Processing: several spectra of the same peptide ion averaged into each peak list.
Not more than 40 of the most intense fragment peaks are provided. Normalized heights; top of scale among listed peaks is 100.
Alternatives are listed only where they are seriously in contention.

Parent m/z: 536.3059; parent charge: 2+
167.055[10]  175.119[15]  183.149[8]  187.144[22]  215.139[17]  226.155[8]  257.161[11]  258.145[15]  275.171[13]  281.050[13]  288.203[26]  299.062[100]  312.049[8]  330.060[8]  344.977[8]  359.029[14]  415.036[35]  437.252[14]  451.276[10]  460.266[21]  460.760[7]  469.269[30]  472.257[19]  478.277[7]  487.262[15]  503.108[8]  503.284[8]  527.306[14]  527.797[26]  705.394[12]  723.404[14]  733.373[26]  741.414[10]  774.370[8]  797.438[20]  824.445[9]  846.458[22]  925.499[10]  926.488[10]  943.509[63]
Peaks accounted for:
- y8, 943.509
- y6, 733.373
- prec-17^2, 527.797
- y7, 846.458
- b7, 797.438
- y8^2, 472.257
- y2-17, 258.145
- prec-18^2, 527.306
- y2, 275.171
- y2-18, 257.161
- y8-17, 926.488
- b8, 925.499
- y4, 503.284
- b2, 226.155
First choice: KPLTEVEQK
Confidence: very high, 99%
Mods: none; Calculated monoisotopic mass: 1070.5972 Da; Matched intensity: 37%; Bond coverage: 6 of 8; Protein: Metal-binding protein ZinT (zinT, P76344); Organism: Escherichia coli

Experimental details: Source organism: Escherichia coli. Fragmentation technique: HCD.